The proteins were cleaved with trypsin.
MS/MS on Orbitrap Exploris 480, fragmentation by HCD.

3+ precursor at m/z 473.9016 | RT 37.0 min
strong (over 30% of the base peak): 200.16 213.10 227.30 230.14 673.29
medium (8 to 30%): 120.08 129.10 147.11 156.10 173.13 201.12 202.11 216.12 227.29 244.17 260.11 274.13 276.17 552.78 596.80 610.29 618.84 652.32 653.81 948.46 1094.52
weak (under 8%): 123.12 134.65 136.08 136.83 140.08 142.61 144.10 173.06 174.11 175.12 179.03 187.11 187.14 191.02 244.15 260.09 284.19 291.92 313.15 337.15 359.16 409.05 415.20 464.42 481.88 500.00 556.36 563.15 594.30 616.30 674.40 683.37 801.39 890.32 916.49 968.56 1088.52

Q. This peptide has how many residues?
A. Residues: 13.

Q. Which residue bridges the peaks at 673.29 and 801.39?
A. Between the peaks lies a gap of 128.10, matching lysine (K), for which the residue mass is 128.09.

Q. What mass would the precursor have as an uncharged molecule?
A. 1418.683 Da, obtained as 3 × (m/z − 1.00728).

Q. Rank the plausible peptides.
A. LSDGVFKPDTFHG
Probability correct: 99%

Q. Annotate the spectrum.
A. {"213.10": "y2", "673.29": "y6", "337.15": "y6++", "801.39": "y7", "948.46": "y8", "552.78": "y10++", "610.29": "y11++", "653.81": "y12++", "201.12": "b2", "173.13": "a2", "260.09": "internal-SDG", "359.16": "internal-SDGV", "120.08": "imm. F"}

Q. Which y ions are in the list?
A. y2, y6, y7, y8, y10, y11 and y12.

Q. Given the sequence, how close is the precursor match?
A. 0.0 ppm, based on a calculated m/z of 473.9016.

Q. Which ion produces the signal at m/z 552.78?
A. At m/z 552.78: y10++, corresponding to the last 10 residues (GVFKPDTFHG), charge 2+.

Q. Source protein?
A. Prolargin (PRELP, P51888), residues 207 to 219.